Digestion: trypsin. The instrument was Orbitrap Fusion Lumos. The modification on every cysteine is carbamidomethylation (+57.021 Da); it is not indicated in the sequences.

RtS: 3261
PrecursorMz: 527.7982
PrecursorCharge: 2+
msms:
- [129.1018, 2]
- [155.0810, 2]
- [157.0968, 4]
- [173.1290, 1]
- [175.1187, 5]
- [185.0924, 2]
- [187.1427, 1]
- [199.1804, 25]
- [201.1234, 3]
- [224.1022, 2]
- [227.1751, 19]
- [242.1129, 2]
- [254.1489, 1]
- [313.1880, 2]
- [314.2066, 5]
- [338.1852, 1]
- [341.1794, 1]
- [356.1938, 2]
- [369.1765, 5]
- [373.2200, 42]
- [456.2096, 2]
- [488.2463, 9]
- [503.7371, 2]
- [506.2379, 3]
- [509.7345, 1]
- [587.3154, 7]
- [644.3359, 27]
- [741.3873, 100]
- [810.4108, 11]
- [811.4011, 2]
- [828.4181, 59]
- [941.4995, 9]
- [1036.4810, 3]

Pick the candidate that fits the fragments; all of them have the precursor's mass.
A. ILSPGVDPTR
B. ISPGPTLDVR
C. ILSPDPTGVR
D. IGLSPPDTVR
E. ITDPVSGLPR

Answer: A
Count of matched b and y ions: 10 for A, 3 for B, 7 for C, 3 for D and 2 for E.

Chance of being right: 99%
Peak annotations: 175.12 y1; 373.22 y3; 488.25 y4; 587.32 y5; 644.34 y6; 741.39 y7; 828.42 y8; 941.50 y9; 227.18 b2; 314.21 b3; 356.19 y3-NH3; 810.41 y8-H2O; 811.40 y8-NH3; 199.18 a2; 129.10 int(GV-CO); 155.08 int(PG); 157.10 int(GV); 173.13 int(LS-CO); 185.09 int(SP); 201.12 int(LS); 224.10 int(SPG-H2O); 242.11 int(SPG); 254.15 int(PGV); 341.18 int(SPGV); 369.18 int(PGVD)